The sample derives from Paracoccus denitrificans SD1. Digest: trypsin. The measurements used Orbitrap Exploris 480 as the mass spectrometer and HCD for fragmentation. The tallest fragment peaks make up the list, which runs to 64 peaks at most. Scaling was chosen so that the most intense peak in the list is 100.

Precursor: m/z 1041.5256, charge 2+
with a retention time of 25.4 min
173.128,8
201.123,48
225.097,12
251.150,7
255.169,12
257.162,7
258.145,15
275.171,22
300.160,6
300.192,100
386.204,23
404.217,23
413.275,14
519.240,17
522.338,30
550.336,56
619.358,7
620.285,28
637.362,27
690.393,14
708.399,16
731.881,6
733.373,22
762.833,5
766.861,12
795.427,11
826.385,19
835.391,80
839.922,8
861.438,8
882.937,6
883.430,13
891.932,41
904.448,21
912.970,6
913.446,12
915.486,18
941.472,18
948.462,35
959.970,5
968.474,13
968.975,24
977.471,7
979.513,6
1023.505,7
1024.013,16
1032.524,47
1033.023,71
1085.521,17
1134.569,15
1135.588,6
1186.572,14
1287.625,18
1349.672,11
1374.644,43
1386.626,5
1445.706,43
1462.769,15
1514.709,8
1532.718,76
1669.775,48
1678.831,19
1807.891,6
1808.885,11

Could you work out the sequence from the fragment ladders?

The precursor appears at m/z 1041.5256 with charge 2+; its neutral mass is 2081.037 Da.

y ladder from the C-terminus, baseline water + proton = 19.018:
y2 275.171: +256.153 = possibly K + Q (order not shown)
y3 404.217: +129.046 = E
y4 519.240: +115.023 = D
y5 620.285: +101.045 = T
y6 733.373: +113.088 = L/I
y7 861.438: +128.065 = Q
y8 948.462: +87.024 = S
y9 1085.521: +137.059 = H
y10 1186.572: +101.051 = T
y11 1287.625: +101.053 = T
y12 1374.644: +87.019 = S
y14 1532.718: +158.074 = possibly A + S, or G + T (order not shown)
y15 1669.775: +137.057 = H
Delta mass, final y ion to intact peptide (MH+): 412.27 = an unread stretch

b series from the N-terminal end, starting value H+ (1.007):
b2 201.123: +200.116 = possibly L/I + S, or T + V (order not shown)
b3 300.192: +99.069 = V
b4 413.275: +113.083 = L/I
b5 550.336: +137.061 = H
b6 637.362: +87.026 = S
b7 708.399: +71.037 = A
b8 795.427: +87.028 = S
b ion 1134.569: +339.142 = an unread stretch
b ion 1349.672: +215.103 = possibly N + T, or Q + S (order not shown)
b ion 1462.769: +113.097 = L/I
b ion 1678.831: +216.062 = possibly D + T, or E + S (order not shown)
b ion 1807.891: +129.060 = E
Delta mass, final b ion to full peptide (MH+ minus water): 256.14 = possibly K + Q (order not shown)

These steps get as far as <gap 200.116>VLHSASTTHSQLTDE<gap 256.153>, leaving the gaps open. Any L could be I.

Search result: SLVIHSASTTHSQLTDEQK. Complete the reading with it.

SL accounts for the 200.116 gap (calc. 200.116).
QK accounts for the 256.153 gap (calc. 256.154).
Peptide mass: 2081.039 Da (calculated).

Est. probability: 99%
Matched peaks:
275.17 y2
404.22 y3
519.24 y4
620.29 y5
733.37 y6
861.44 y7
948.46 y8
1085.52 y9
1186.57 y10
1287.63 y11
1374.64 y12
1445.71 y13
1532.72 y14
766.86 y14 2+
1669.78 y15
835.39 y15 2+
891.93 y16 2+
941.47 y17 2+
201.12 b2
300.19 b3
413.28 b4
550.34 b5
637.36 b6
708.40 b7
795.43 b8
1134.57 b11
1349.67 b13
1462.77 b14
731.88 b14 2+
1678.83 b16
839.92 b16 2+
1807.89 b17
904.45 b17 2+
968.47 b18 2+
257.16 y2-H2O
258.15 y2-NH3
386.20 y3-H2O
1514.71 y14-H2O
826.39 y15-H2O 2+
882.94 y16-H2O 2+
883.43 y16-NH3 2+
619.36 b6-H2O
690.39 b7-H2O
979.51 b10-H2O
959.97 b18-NH3 2+
173.13 a2
522.34 a5
1032.52 precursor-H2O 2+
1033.02 precursor-NH3 2+
225.10 internal HS
251.15 internal IH
968.98 b18 2+ M+1
1808.89 b17 M+1